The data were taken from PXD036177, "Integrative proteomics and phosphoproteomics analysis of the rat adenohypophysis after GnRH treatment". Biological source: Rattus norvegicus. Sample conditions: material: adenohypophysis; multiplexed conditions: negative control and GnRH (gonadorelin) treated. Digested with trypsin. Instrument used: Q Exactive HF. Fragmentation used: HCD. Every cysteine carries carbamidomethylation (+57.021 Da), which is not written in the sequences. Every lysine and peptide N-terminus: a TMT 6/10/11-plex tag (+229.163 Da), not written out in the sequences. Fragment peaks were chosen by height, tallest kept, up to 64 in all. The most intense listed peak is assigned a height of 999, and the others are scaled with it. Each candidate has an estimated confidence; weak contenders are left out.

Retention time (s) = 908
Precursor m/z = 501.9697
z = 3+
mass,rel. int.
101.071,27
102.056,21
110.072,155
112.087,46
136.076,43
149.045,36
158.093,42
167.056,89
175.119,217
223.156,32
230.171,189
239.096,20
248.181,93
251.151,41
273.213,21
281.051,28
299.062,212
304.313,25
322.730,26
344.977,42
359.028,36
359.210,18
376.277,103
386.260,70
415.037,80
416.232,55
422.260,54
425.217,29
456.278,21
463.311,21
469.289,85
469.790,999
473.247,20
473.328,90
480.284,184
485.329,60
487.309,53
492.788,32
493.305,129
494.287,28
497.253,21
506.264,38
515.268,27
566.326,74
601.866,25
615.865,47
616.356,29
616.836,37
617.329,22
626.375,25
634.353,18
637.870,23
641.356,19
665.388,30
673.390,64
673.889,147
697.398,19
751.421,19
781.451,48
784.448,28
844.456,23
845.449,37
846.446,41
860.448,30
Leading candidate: GKPESSSVVR (prob. 60%); else something unlisted (prob. 40%)
Observed mass: 1502.887 Da
Ions assigned: y1 = 175.119; y6 = 634.353; y8 = 860.448; b2^2 = 322.730; b7^2 = 566.326; b8^2 = 615.865; b9^2 = 665.388; y1-17 = 158.093; y6-17 = 617.329; immonium E = 102.056; immonium R-17 = 112.087; whole tag = 230.171